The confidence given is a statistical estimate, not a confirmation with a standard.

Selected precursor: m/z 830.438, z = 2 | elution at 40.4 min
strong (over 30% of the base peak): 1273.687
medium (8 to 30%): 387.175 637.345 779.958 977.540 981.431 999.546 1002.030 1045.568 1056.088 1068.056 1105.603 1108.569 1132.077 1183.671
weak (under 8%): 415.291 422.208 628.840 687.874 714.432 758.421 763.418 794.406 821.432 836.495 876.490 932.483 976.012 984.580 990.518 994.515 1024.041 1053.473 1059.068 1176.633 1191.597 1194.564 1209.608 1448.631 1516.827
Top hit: GDLTPAQTLDLLC(pam)TK
ID confidence: medium, 75%
Observed mass: 1658.861 Da
Labelled peaks:
422.208 → y3
628.840 → y11-NH3++
637.345 → y11++
687.874 → y12++
821.432 → p-H2O++
876.490 → y7
977.540 → y8
1105.603 → y9
1108.569 → b11-NH3
1176.633 → y10
1273.687 → y11

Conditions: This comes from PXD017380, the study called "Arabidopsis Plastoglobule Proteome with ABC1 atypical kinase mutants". Species sampled: Arabidopsis thaliana. Sample details: strain: Col-0; time: 2.5 weeks growth; medium: soil, 16 hour photoperiod. The digestion used trypsin. What were the spectra measured on? Q Exactive.